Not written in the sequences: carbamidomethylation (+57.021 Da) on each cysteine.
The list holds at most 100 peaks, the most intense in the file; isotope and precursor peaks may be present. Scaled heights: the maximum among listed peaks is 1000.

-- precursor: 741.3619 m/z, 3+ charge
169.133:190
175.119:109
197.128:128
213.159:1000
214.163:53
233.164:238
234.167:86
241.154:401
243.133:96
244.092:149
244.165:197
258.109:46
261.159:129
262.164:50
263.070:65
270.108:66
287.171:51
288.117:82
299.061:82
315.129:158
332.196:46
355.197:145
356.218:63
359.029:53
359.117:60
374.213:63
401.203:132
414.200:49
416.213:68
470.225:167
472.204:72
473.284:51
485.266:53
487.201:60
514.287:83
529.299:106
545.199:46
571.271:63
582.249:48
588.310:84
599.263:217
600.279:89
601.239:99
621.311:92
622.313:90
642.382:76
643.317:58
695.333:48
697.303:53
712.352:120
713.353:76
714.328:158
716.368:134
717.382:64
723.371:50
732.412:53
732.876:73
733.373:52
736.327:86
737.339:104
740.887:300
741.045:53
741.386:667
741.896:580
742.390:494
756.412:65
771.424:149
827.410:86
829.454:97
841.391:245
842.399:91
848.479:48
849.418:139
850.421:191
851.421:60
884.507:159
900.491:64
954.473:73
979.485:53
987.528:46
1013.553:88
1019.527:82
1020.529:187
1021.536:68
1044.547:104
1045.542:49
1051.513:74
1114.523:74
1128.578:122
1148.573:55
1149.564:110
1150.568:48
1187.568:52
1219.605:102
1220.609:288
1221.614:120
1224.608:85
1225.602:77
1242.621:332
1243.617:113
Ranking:
1. DQAVSVSFGGTEGSALQDVAQR (0.90)
PTMs: none
Matched intensity: 10%
Backbone bonds with an ion: 12 of 21
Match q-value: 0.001
Observed mass: 2221.064 Da
Order taken from the database: D1-Q2, S5-E12, A20-Q21
Assignments: 315.129 [b3+] | 244.092 [b2+] | 716.368 [y6+] | 175.119 [y1+] | 1044.547 [y10+] | 829.454 [y7+] | 588.310 [y5+] | 954.473 [y19++] | 900.491 [y8+] | 374.213 [y3+] | 485.266 [y9-H2O++] | 473.284 [y4+] | 414.200 [b4+] | 1045.542 [y10+ iso1] | 987.528 [y9+]

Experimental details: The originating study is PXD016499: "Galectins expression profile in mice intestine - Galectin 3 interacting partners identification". The sample under study is from Mus musculus. For digestion, trypsin was used. Tandem mass spectra were obtained by HCD.